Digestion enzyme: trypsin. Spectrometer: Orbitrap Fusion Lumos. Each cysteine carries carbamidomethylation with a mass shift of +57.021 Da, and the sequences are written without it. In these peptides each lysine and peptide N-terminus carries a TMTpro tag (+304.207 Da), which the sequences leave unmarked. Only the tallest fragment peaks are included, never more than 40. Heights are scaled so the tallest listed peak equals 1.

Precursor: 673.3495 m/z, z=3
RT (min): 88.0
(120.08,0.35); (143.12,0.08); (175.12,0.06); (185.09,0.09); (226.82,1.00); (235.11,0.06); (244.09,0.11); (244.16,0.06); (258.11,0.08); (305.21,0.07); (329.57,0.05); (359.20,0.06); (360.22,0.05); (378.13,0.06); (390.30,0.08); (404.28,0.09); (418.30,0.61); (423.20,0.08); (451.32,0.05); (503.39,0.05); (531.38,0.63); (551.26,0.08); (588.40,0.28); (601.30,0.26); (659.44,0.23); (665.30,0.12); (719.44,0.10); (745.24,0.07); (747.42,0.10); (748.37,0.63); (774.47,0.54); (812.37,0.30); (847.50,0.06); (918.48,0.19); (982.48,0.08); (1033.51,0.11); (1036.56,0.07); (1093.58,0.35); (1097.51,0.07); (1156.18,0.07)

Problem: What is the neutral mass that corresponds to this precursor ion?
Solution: The m/z less the proton mass (1.00728), all multiplied by 3, is 2017.027 Da.

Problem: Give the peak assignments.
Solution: b2 531.38, y6-CH4SO 748.37, b1 418.30, b4 774.47, F immonium 120.08, b7 1093.58, y6 812.37, y5-CH4SO 601.30, b3 659.44, y8-CH4SO 918.48, y5 665.30, y9-CH4SO 1033.51, int(QD) 244.09, y4 551.26, y8 982.48, y3 423.20, a1 390.30, y9 1097.51, b6 1036.56, whole tag 305.21, y3-CH4SO 359.20, y1 175.12, int(DFD) 378.13, a2 503.39

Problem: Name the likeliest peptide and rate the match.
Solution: LIQDFDGIFNQTM[+15.9949]R (confidence 0.99)